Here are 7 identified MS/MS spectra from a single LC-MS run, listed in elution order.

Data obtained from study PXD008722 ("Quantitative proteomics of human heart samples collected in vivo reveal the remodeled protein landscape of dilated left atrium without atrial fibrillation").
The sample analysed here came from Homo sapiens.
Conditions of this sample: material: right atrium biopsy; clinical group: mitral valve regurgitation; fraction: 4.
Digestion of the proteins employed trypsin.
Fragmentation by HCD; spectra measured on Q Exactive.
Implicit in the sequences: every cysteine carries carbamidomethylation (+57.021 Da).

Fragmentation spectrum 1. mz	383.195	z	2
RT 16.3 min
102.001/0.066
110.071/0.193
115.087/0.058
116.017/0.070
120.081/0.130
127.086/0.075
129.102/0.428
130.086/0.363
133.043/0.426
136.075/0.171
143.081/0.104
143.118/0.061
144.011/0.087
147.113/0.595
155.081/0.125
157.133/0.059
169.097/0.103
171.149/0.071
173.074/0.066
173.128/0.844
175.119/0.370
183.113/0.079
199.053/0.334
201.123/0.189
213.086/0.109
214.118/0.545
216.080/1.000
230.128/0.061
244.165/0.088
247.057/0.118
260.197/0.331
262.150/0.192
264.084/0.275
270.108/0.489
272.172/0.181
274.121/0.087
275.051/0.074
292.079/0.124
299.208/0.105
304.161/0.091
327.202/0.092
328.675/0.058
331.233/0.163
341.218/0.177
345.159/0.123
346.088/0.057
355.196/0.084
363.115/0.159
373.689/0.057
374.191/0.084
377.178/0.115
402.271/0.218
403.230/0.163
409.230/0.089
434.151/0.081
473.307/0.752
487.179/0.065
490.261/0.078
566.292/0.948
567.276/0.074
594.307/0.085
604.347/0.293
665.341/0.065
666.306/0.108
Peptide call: CMAAALK picked at isotope +1
Confidence: almost certain
Annotation:
m/z 129.10: y1-H2O
m/z 130.09: y1-NH3
m/z 133.04: a1
m/z 147.11: y1
m/z 214.12: int(AAA)
m/z 260.20: y2
m/z 264.08: a2
m/z 274.12: int(MAA)
m/z 292.08: b2
m/z 327.20: int(AAAL)
m/z 331.23: y3
m/z 345.16: int(MAAA)
m/z 363.12: b3
m/z 373.69: p-H2O²⁺
m/z 374.19: p-H2O²⁺ 13C
m/z 402.27: y4
m/z 434.15: b4
m/z 473.31: y5
m/z 487.18: b5-H2O
m/z 604.35: y6

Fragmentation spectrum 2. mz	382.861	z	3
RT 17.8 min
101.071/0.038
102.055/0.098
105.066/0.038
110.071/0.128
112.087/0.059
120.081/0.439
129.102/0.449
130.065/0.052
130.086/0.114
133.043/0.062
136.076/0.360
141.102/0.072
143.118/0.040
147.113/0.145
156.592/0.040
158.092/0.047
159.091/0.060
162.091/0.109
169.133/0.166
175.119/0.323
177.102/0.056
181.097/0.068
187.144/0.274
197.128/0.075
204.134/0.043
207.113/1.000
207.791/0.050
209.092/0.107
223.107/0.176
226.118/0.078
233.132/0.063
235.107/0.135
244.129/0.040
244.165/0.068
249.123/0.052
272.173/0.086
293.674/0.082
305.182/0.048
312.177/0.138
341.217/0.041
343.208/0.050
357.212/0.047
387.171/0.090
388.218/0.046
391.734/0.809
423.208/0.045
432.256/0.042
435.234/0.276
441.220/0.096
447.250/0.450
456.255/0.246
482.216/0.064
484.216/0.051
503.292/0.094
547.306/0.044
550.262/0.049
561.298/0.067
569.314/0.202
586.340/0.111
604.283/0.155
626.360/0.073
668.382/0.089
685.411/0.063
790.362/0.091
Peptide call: N[Deamidated]KIWYEHR
Confidence: highly likely
Annotation:
m/z 102.06: immonium E
m/z 110.07: immonium H
m/z 112.09: immonium R-NH3
m/z 136.08: immonium Y
m/z 156.59: y2²⁺
m/z 158.09: y1-NH3
m/z 159.09: immonium W
m/z 175.12: y1
m/z 226.12: b2-H2O
m/z 244.13: b2
m/z 312.18: y2
m/z 357.21: b3
m/z 387.17: y5-NH3²⁺
m/z 423.21: y3-H2O
m/z 441.22: y3
m/z 604.28: y4
m/z 790.36: y5

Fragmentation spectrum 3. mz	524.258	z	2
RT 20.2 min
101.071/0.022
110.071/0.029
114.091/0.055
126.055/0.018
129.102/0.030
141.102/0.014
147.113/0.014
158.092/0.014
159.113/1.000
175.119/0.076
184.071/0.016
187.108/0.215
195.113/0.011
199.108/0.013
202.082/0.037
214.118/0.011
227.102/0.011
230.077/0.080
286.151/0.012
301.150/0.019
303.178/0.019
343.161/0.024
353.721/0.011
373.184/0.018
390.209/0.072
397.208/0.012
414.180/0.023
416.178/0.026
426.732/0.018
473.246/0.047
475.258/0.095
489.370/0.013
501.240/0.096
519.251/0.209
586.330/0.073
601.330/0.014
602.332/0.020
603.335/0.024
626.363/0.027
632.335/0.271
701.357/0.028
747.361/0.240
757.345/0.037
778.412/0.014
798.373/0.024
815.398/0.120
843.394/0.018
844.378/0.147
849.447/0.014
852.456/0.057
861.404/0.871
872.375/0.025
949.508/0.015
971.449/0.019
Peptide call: SVNDLT[Formyl]SQR
Confidence: highly likely
Annotation:
m/z 101.07: immonium Q
m/z 158.09: y1-NH3
m/z 159.11: a2
m/z 175.12: y1
m/z 187.11: b2
m/z 202.08: int(ND-CO)
m/z 214.12: int(VN)
m/z 230.08: int(ND)
m/z 286.15: y2-NH3
m/z 301.15: b3
m/z 303.18: y2
m/z 343.16: int(NDL)
m/z 373.18: y3-NH3
m/z 390.21: y3
m/z 416.18: b4
m/z 501.24: y4-H2O
m/z 519.25: y4
m/z 632.34: y5
m/z 747.36: y6
m/z 843.39: y7-H2O
m/z 844.38: y7-NH3
m/z 861.40: y7

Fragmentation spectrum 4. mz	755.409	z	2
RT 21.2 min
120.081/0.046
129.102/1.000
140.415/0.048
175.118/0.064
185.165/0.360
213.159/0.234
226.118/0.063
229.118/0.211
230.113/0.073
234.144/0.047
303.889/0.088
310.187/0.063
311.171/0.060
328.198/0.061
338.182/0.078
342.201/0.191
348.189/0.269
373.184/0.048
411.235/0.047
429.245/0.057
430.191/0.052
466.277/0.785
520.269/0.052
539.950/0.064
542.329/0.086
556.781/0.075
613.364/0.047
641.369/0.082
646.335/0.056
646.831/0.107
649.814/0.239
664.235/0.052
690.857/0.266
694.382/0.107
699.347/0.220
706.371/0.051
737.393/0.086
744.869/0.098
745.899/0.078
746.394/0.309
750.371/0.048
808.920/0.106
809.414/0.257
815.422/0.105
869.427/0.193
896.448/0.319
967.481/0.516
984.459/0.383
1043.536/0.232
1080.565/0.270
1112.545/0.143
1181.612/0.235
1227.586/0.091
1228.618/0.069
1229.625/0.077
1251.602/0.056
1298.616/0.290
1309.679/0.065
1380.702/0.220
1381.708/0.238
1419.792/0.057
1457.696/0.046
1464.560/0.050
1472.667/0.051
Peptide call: KAQTLASDLDYRK picked at isotope +1
Confidence: almost certain
Annotation:
m/z 129.10: y1-H2O
m/z 229.12: int(DL)
m/z 230.11: int(QT)
m/z 310.19: b3-H2O
m/z 311.17: b3-NH3
m/z 328.20: b3
m/z 411.24: b4-H2O
m/z 429.25: b4
m/z 466.28: y3
m/z 542.33: b5
m/z 613.36: b6
m/z 646.34: y11-H2O²⁺
m/z 646.83: y11-NH3²⁺
m/z 690.86: y12²⁺
m/z 694.38: y5
m/z 745.90: p-H2O²⁺
m/z 746.39: p-NH3²⁺
m/z 809.41: y6
m/z 815.42: b8
m/z 896.45: y7
m/z 967.48: y8
m/z 1043.54: b10
m/z 1080.57: y9
m/z 1181.61: y10
m/z 1309.68: y11
m/z 1380.70: y12
m/z 1381.71: y12 13C

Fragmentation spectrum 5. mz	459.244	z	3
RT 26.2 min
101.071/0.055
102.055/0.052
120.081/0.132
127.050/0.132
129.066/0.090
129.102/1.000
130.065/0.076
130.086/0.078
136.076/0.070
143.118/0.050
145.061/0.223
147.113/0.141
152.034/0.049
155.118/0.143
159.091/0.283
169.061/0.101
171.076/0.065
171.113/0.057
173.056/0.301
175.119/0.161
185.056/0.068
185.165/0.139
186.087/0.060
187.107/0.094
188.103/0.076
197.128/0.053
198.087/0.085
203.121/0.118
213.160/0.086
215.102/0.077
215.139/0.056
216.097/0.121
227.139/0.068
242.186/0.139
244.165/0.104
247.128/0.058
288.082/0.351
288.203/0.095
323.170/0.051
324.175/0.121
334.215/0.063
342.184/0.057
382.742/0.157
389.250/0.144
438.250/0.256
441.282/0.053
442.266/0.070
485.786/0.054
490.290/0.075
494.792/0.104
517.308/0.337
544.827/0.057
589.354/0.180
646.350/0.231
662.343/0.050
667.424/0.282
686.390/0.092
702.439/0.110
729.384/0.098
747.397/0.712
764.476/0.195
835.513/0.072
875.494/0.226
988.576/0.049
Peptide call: DGDVIKTEGATLR picked at isotope +1
Confidence: highly likely
Annotation:
m/z 102.06: immonium E
m/z 145.06: a2
m/z 173.06: b2
m/z 175.12: y1
m/z 288.08: b3
m/z 288.20: y2
m/z 389.25: y3
m/z 438.25: y8²⁺
m/z 485.79: y9-H2O²⁺
m/z 494.79: y9²⁺
m/z 517.31: y5
m/z 646.35: y6
m/z 729.38: b7
m/z 747.40: y7
m/z 875.49: y8
m/z 988.58: y9

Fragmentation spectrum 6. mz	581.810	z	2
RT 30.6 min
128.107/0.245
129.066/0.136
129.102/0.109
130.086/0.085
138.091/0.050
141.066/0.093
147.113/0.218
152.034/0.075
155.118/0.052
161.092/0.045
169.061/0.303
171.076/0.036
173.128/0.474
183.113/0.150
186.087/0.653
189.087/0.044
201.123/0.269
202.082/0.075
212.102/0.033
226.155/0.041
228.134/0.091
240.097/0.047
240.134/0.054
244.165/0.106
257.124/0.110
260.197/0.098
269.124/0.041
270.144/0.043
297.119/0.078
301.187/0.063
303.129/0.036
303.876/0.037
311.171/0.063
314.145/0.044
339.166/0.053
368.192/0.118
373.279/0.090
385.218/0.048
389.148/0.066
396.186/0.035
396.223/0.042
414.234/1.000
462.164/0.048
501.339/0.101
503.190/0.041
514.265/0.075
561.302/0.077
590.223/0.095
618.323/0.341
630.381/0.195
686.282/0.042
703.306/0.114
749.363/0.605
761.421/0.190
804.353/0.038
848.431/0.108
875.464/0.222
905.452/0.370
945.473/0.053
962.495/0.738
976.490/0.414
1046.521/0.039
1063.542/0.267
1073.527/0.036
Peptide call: VTSNMEQIIK
Confidence: almost certain
Annotation:
m/z 129.10: y1-H2O
m/z 130.09: y1-NH3
m/z 147.11: y1
m/z 173.13: a2
m/z 183.11: b2-H2O
m/z 201.12: b2
m/z 260.20: y2
m/z 270.14: b3-H2O
m/z 303.13: int(TSN)
m/z 373.28: y3
m/z 389.15: int(MEQ)
m/z 462.16: int(SNME)
m/z 501.34: y4
m/z 503.19: int(NMEQ)
m/z 630.38: y5
m/z 761.42: y6
m/z 875.46: y7
m/z 945.47: y8-NH3
m/z 962.50: y8
m/z 1046.52: y9-NH3
m/z 1063.54: y9

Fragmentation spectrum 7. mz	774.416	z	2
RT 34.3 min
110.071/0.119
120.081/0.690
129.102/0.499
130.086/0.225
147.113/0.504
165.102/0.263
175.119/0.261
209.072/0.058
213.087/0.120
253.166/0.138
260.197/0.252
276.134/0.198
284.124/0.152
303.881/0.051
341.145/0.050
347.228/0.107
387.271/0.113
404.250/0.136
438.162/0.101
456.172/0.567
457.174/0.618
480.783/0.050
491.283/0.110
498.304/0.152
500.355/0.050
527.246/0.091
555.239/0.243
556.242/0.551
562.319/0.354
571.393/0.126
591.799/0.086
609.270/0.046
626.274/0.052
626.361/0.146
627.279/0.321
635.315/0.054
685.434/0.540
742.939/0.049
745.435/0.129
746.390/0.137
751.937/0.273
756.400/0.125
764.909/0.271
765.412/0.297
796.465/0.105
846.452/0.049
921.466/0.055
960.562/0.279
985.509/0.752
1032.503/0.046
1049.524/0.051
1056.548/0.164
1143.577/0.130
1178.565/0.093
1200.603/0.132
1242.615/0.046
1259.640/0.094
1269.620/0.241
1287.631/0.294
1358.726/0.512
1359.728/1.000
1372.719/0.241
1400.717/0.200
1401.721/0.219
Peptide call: IRVEQFPDASGSLK picked at isotope +1
Confidence: almost certain
Annotation:
m/z 120.08: immonium F
m/z 129.10: y1-H2O
m/z 130.09: y1-NH3
m/z 147.11: y1
m/z 213.09: int(PD)
m/z 253.17: b2-NH3
m/z 260.20: y2
m/z 276.13: int(QF)
m/z 284.12: int(PDA)
m/z 347.23: y3
m/z 404.25: y4
m/z 491.28: y5
m/z 498.30: b4
m/z 562.32: y6
m/z 591.80: b11-H2O²⁺
m/z 626.36: b5
m/z 635.32: b12-H2O²⁺
m/z 756.40: b6-NH3
m/z 764.91: p-H2O²⁺
m/z 765.41: p-H2O²⁺ 13C
m/z 921.47: y9
m/z 985.51: b8
m/z 1032.50: y10-NH3
m/z 1049.52: y10
m/z 1056.55: b9
m/z 1143.58: b10
m/z 1178.57: y11
m/z 1200.60: b11
m/z 1259.64: a12
m/z 1269.62: b12-H2O
m/z 1287.63: b12
m/z 1372.72: a13
m/z 1400.72: b13
m/z 1401.72: b13 13C